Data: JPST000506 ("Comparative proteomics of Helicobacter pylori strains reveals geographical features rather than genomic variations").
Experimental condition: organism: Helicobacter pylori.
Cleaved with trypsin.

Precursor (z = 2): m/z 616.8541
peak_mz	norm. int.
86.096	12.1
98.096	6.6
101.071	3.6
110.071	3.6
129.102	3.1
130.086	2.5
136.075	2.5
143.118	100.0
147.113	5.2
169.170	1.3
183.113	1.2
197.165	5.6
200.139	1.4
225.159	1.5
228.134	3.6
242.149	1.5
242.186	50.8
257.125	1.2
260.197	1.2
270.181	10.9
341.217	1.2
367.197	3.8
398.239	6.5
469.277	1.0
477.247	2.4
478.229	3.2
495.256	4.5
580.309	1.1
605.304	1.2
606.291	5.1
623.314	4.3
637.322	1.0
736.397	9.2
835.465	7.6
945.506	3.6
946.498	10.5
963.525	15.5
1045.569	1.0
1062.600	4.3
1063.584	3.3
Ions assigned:
147.113 → y1
367.197 → y3
495.256 → y4
623.314 → y5
736.397 → y6
835.465 → y7
963.525 → y8
1062.600 → y9
270.181 → b2
398.239 → b3
129.102 → y1-H2O
130.086 → y1-NH3
477.247 → y4-H2O
478.229 → y4-NH3
606.291 → y5-NH3
946.498 → y8-NH3
1045.569 → y9-NH3
143.118 → a1
242.186 → a2
200.139 → int(VQ-CO)
228.134 → int(VQ)
242.149 → int(LQ)
257.125 → int(QQ)
341.217 → int(QVL)
469.277 → int(QVLQ)
86.096 → imm L/I
101.071 → imm Q
136.075 → imm Y
Suggested sequence: (cam)-IVQVLQQGYK, high, 85%
Modified residues: carbamidomethylation on the N-terminus; Chemical formula: C56H93N15O16; Calculated monoisotopic mass: 1231.6925 Da; Error: +1.0 ppm; Intensity explained: 90%; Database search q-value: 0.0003; Protein match: Protein GrpE (grpE, P55970); Taxon: Helicobacter pylori